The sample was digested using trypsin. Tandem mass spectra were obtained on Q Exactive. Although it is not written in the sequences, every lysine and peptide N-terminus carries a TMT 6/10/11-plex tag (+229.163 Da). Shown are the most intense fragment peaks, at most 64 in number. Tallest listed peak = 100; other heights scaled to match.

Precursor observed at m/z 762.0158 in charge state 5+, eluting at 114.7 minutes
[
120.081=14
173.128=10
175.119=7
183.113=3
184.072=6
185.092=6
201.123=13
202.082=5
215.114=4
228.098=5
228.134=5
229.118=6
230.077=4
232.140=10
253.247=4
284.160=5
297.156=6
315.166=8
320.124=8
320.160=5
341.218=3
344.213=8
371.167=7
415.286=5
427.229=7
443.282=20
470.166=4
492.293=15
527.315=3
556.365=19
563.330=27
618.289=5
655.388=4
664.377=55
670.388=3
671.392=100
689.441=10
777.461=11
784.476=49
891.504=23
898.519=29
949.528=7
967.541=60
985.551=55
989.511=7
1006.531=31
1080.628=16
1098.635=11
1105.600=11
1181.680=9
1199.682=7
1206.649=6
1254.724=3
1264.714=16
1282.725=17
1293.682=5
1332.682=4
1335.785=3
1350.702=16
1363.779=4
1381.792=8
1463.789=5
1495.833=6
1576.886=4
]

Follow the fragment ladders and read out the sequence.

Since the precursor at m/z 762.0158 has charge 5+, its neutral mass is 3805.043 Da.

y ladder, read from the C-terminal end, beginning with water plus a proton (19.018):
y1 175.119: +156.101 = R
y2 232.140: +57.021 = G
y4 492.293: +260.153 = a gap, perhaps F + L/I
y5 563.330: +71.037 = A
y6 664.377: +101.047 = T
y7 777.461: +113.084 = L/I
y8 891.504: +114.043 = N
y9 1006.531: +115.027 = D
y10 1105.600: +99.069 = V
y11 1206.649: +101.049 = T
y12 1293.682: +87.033 = S
y13 1350.702: +57.020 = G
y14 1463.789: +113.087 = L/I
MH+ - last y ion: 2342.26 = residues left unassigned

b series from the N-terminal end, starting value H+ (1.007):
b1 344.213: +343.206 = N with the terminal +229.16
b2 443.282: +99.069 = V
b3 556.365: +113.083 = L/I
b4 671.392: +115.027 = D
b5 784.476: +113.084 = L/I
b6 898.519: +114.043 = N
b7 985.551: +87.032 = S
b8 1098.635: +113.084 = L/I
b9 1199.682: +101.047 = T

Between the cleavages of b 1199.682 and y 1463.789, by the precursor mass: 1143.59 = residues left unassigned

Partial sequence: NVLDLNSLT<gap 1143.59>LGSTVDNLTA<gap 260.153>GR. L stands for leucine or isoleucine, which have the same mass.

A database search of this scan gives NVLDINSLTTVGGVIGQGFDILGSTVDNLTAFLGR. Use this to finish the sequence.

- TVGGVIGQGFDI: calculated 1143.592, observed 1143.59
- FL: calculated 260.152, observed 260.153
Whole peptide: calculated 3805.046 Da, measured 3805.043.

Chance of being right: 0.99
Explained peaks:
b4 671.392
b7-H2O 967.541
y6 664.377
b7 985.551
b5 784.476
y9 1006.531
b6 898.519
y5 563.330
y8 891.504
b2 443.282
b3 556.365
b10-H2O 1282.725
y13 1350.702
b8-H2O 1080.628
y4 492.293
Imm-F 120.081
internal-SL 201.123
y10 1105.600
b8 1098.635
y7 777.461
y2 232.140
internal-SL-CO 173.128
b9-H2O 1181.680
b11-H2O 1381.792
b1 344.213
internal-GFD 320.124
internal-INS 315.166
y1 175.119
b9 1199.682
y9-NH3 989.511
y11 1206.649
internal-INS-H2O 297.156
internal-NS-H2O 184.072
internal-LD 229.118
b13-H2O 1495.833
y14 1463.789
a2 415.286
y12 1293.682
internal-IN 228.134
internal-TAF 320.160
internal-NS 202.082
y2-NH3 215.114
internal-DN 230.077
y13-H2O 1332.682
internal-SL-H2O 183.113